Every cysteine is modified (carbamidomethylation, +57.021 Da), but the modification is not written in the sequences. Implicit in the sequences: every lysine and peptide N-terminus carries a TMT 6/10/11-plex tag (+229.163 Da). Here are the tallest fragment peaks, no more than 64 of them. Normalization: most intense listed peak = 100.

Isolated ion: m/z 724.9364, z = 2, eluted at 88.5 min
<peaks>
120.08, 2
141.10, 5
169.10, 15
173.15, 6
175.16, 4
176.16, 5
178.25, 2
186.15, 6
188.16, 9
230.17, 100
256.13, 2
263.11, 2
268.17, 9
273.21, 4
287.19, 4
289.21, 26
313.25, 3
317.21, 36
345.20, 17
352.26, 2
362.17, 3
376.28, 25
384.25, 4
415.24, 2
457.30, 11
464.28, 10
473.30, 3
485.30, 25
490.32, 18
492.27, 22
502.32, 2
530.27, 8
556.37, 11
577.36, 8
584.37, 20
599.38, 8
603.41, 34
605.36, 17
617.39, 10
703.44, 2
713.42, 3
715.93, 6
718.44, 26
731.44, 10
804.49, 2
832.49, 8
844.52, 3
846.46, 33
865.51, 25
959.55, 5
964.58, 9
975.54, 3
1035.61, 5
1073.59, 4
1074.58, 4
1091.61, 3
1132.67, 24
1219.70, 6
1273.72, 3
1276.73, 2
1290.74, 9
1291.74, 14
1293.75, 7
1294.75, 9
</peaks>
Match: SPAVFDLNK (secure)
Modified residues: only the fixed ones; Chemical formula: C61[13C]8H111N13[15N]2O18; Calculated monoisotopic mass: 1447.8441 Da; Mass error: +9.8 ppm; Share of listed intensity explained: 70%; Species: Desulfitobacterium hafniense; Residues whose order the peaks leave open: none
What each peak is:
  120.08 imm(F)
  141.10 int PA-CO
  169.10 int PA
  230.17 cleaved tag
  263.11 int FD
  268.17 int PAV
  289.21 a1
  317.21 b1
  362.17 int VFD
  376.28 y1
  415.24 int PAVF
  457.30 a3
  473.30 y2-NH3
  485.30 b3
  490.32 y2
  530.27 int PAVFD
  556.37 a4
  584.37 b4
  603.41 y3
  703.44 a5
  713.42 b5-H2O
  715.93 precursor-H2O^2
  718.44 y4
  731.44 b5
  846.46 b6
  865.51 y5
  959.55 b7
  964.58 y6
  1035.61 y7
  1073.59 b8
  1132.67 y8

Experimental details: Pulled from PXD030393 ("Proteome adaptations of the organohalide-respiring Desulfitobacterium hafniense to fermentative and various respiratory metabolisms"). The sample originates from Desulfitobacterium hafniense DCB-2. The sample: strain: DCB-2; material: cells; extract: OFF-Gel peptide fraction; fraction: 07. Digestion was done with trypsin. These are HCD spectra acquired on Orbitrap Fusion Lumos.